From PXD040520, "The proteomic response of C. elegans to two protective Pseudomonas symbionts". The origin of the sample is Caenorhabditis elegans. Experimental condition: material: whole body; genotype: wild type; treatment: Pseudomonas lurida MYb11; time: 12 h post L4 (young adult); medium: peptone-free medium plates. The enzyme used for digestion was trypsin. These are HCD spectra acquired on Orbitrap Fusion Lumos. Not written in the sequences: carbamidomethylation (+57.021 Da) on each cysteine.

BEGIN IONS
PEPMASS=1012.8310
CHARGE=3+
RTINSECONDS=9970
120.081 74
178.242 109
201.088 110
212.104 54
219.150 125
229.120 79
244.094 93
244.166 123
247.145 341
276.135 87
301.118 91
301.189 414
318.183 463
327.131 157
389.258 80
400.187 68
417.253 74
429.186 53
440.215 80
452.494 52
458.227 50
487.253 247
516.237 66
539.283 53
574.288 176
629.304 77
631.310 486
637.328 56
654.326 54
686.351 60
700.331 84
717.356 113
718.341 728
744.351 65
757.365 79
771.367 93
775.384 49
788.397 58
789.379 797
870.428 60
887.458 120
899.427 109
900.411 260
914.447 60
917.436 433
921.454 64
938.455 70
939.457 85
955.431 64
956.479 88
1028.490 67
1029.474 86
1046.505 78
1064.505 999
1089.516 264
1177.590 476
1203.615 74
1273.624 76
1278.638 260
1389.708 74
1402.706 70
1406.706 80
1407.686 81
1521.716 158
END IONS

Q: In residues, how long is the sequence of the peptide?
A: 30 residues.

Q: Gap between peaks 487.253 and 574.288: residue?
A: The match is serine (S): gap 87.035, residue mass 87.032.

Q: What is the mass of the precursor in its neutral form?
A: With 1.00728 as the proton mass, (m/z − 1.00728) × 3 = 3035.471 Da.

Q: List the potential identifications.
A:
  VFAVNDAGLSDLAELDQTLFQASGSGEGPK (0.99)

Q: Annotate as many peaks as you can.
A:
120.08,immonium F
201.09,internal AE
219.15,a2
229.12,internal DL
244.09,internal DQ
244.17,y2
247.15,b2
276.14,internal FQ
301.12,internal NDA
301.19,y3
318.18,b3
389.26,a4
400.19,internal AVND
417.25,b4
458.23,internal LDQT
487.25,y5
574.29,y6
629.30,b6-NH3
631.31,y7
700.33,b7-NH3
717.36,b7
718.34,y8
757.37,b8-NH3
771.37,y9-H2O
789.38,y9
870.43,b9-NH3
887.46,b9
899.43,y10-H2O
900.41,y10-NH3
917.44,y10
956.48,b10-H2O
1046.51,y11-H2O
1064.51,y11
1089.52,b11
1177.59,y12
1278.64,y13
1402.71,b14
1406.71,y14
1521.72,y15